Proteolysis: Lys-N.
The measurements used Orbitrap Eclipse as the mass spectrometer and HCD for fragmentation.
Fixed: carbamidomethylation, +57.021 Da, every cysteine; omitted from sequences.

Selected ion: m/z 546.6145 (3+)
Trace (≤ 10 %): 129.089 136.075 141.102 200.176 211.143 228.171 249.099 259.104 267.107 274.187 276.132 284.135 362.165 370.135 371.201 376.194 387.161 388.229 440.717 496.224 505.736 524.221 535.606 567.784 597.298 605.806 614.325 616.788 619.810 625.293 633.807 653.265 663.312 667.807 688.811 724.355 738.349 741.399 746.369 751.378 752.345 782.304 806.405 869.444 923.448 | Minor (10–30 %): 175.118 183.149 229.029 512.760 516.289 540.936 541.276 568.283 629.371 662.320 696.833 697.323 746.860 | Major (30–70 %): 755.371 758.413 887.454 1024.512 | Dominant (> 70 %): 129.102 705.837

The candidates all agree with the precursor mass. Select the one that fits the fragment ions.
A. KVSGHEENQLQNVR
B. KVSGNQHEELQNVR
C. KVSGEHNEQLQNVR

(B)

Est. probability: 99%
Annotation: 175.118 -> y1; 200.176 -> a2; 211.143 -> b2-NH3; 228.171 -> b2; 249.099 -> internal-HE-H2O; 259.104 -> internal-SGN; 267.107 -> internal-HE; 274.187 -> y2; 371.201 -> y3-NH3; 376.194 -> b7(2+); 387.161 -> internal-SGNQ; 388.229 -> y3; 440.717 -> b8(2+); 512.760 -> y8(2+); 516.289 -> y4; 540.936 -> precursor-NH3(3+); 567.784 -> y9-H2O(2+); 597.298 -> b6-NH3; 614.325 -> b6; 625.293 -> y10-NH3(2+); 629.371 -> y5; 633.807 -> y10(2+); 662.320 -> y11(2+); 696.833 -> y12-H2O(2+); 697.323 -> y12-NH3(2+); 705.837 -> y12(2+); 746.369 -> y13-H2O(2+); 746.860 -> y13-NH3(2+); 751.378 -> b7; 755.371 -> y13(2+); 758.413 -> y6; 869.444 -> y7-H2O; 887.454 -> y7; 1024.512 -> y8